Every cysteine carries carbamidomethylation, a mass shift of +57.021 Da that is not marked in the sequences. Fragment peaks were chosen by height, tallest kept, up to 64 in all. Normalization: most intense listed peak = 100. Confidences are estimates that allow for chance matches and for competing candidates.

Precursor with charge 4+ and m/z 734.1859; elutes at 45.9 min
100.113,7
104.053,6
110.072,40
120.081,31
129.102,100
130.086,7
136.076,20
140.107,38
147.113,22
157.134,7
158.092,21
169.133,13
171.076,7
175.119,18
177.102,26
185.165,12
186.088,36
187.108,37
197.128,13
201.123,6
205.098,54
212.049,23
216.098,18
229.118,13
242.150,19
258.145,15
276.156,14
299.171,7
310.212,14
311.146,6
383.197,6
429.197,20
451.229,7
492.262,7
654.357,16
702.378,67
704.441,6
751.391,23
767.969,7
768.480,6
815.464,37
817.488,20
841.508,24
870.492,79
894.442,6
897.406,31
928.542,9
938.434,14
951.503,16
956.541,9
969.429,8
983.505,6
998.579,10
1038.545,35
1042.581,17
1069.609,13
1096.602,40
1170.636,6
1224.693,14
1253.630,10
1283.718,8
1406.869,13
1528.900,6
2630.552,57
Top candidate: GFVPQKGRSDTLIKPVLVKPEGVLVEK (confidence 90%)
Formula: C135H229N35O37
Calculated monoisotopic mass: 2932.7114 Da
Mass error: +1.1 ppm
Share of listed intensity explained: 35%
Neutral mass: 2932.714 Da
Fragment matches: 147.113 y1, 276.156 y2, 998.579 y9, 1406.869 y13, 767.969 y14 2+, 2630.552 y24, 205.098 b2, 870.492 b8, 129.102 y1-H2O, 130.086 y1-NH3, 258.145 y2-H2O, 177.102 a2, 310.212 internal-PVL, 120.081 immonium F

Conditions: Digestion enzyme: trypsin. Note that the instrument was Q Exactive HF.